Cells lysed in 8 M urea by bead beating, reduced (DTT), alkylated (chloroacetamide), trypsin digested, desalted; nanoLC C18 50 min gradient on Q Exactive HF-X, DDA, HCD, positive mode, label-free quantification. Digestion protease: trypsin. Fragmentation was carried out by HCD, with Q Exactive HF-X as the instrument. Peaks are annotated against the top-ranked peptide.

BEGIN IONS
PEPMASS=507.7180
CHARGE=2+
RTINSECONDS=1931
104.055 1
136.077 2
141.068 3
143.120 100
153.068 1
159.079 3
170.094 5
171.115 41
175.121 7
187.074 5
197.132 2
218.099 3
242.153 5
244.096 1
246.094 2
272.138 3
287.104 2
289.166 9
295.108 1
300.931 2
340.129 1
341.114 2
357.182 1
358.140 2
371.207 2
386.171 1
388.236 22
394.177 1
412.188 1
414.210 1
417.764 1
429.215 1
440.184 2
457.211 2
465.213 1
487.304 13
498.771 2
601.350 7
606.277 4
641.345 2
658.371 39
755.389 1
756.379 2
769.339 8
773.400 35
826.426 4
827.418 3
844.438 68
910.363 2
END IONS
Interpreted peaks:
175.121	y1
606.277	y5
769.339	y6
246.094	b2
218.099	a2
104.055	imm(M)
136.077	imm(Y)
Candidate peptides:
1. NMYGMNER (90%)
Mods: none; Precursor mass error: +15.3 ppm; Share of listed intensity explained: 6%; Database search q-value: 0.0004; Neutral mass: 1013.421 Da; Stretches of unproven order: N1-M2, G4-E7